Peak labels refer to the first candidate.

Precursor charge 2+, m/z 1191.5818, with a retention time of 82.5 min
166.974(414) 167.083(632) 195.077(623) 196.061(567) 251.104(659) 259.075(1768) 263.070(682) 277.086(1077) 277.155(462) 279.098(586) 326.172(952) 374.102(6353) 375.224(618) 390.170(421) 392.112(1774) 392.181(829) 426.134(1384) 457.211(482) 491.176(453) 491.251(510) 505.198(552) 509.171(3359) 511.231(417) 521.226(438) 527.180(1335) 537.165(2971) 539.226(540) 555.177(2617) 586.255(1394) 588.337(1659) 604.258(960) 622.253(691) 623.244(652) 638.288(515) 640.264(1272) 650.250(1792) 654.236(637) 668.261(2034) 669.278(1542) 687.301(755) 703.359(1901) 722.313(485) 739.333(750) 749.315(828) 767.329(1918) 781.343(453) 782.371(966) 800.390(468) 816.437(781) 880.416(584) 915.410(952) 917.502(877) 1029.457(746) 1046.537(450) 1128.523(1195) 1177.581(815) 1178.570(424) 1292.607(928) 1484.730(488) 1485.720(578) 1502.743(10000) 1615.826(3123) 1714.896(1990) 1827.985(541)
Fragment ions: y3+ at 375.224, y5+ at 588.337, y6+ at 703.359, y8+ at 917.502, y9+ at 1046.537, y10+ at 1177.581, y11+ at 1292.607, y13+ at 1502.743, y14+ at 1615.826, y15+ at 1714.896, y16+ at 1827.985, b2+ at 277.086, b3+ at 392.112, b4+ at 555.177, b5+ at 668.261, b6+ at 767.329, b7+ at 880.416, y11-NH3++ at 638.288, y13-H2O+ at 1484.730, y13-NH3+ at 1485.720, b2-H2O+ at 259.075, b3-H2O+ at 374.102, b4-CH4SO+ at 491.176, b4-H2O+ at 537.165, b5-CH4SO+ at 604.258, b5-H2O+ at 650.250, b6-H2O+ at 749.315, a4+ at 527.180, a5+ at 640.264, a6+ at 739.333, internal-DY-CO at 251.104, internal-M[+15.9949]D at 263.070, internal-YI at 277.155, internal-DY at 279.098, internal-PID at 326.172, internal-DYI at 392.181, internal-M[+15.9949]DY at 426.134, internal-PIDM at 457.211, internal-DYIV at 491.251, internal-PIDME at 586.255, internal-PIDMET at 687.301
Proposed peptides:
1. EM[+15.9949]DYIVLPIDMETIDNVVEK (firm)
Monoisotopic mass: 2381.1382 Da; Precursor mass error: +4.5 ppm; Intensity explained: 77%; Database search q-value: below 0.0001; Precursor neutral mass: 2381.149 Da

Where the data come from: Protein digestion was performed with trypsin. Fragment ions were generated by HCD.